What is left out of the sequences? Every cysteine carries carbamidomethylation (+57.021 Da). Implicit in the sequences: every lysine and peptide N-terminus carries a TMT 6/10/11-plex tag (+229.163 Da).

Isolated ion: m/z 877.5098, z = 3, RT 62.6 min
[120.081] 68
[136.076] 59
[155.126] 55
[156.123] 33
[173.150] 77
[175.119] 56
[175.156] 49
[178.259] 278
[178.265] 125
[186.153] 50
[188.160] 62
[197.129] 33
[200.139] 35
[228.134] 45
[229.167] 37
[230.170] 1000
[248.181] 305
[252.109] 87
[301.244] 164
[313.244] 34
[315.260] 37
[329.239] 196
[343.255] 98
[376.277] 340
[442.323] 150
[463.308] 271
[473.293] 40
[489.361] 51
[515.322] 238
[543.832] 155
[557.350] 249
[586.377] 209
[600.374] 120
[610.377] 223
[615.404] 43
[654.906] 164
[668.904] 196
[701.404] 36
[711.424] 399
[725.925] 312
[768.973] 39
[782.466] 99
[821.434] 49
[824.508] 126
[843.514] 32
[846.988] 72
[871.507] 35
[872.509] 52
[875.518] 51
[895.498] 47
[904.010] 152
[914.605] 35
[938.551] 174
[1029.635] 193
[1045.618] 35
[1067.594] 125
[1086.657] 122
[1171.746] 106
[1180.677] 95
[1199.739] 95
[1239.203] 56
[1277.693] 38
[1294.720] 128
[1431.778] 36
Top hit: VIDKN[Deamidated]GIHNLENITFSK (0.99)
Molecular formula: C110[13C]12H199N26[15N]3O34 | Error: +1.1 ppm | Bonds covered: 16 of 16 | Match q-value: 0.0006 | Protein: Proteasome subunit beta (Psmb2, G3H9V0) | Residues: 182-198 | Precursor neutral mass: 2629.508 Da
Peak annotations:
- whole tag, 230.170
- y(4), 711.424
- y(1), 376.277
- b(9)++, 725.925
- y(2), 463.308
- b(3), 557.350
- b(5)++, 515.322
- y(3), 610.377
- int. IDK, 586.377
- b(1), 329.239
- b(8)++, 668.904
- b(5), 1029.635
- y(6), 938.551
- a(1), 301.244
- b(6)++, 543.832
- b(12)++, 904.010
- b(2), 442.323
- y(9), 1294.720
- y(5), 824.508
- y(7), 1067.594
- b(6), 1086.657
- b(7)++, 600.374
- a(7), 1171.746
- b(10)++, 782.466
- y(8), 1180.677
- b(7), 1199.739
- int. HN, 252.109
- b(11)++, 846.988
- imm(F), 120.081
- b(12)-NH3++, 895.498
- int. NL, 228.134
- int. DK, 473.293
- y(9)-NH3, 1277.693
- y(10), 1431.778
- int. IDKN[Deamidated], 701.404
- int. NL-CO, 200.139
- b(4), 914.605
- p-H2O+++, 871.507

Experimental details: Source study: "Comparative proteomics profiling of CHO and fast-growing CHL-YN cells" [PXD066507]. Taxonomy: Cricetulus griseus. Sample conditions: tmt channels: CHO-K1-IgG cells, CHL-YN-IgG cells, lung tissue (triplicates); fraction: 12. Protease: trypsin. Note that the data were acquired on Orbitrap Fusion Lumos with HCD fragmentation.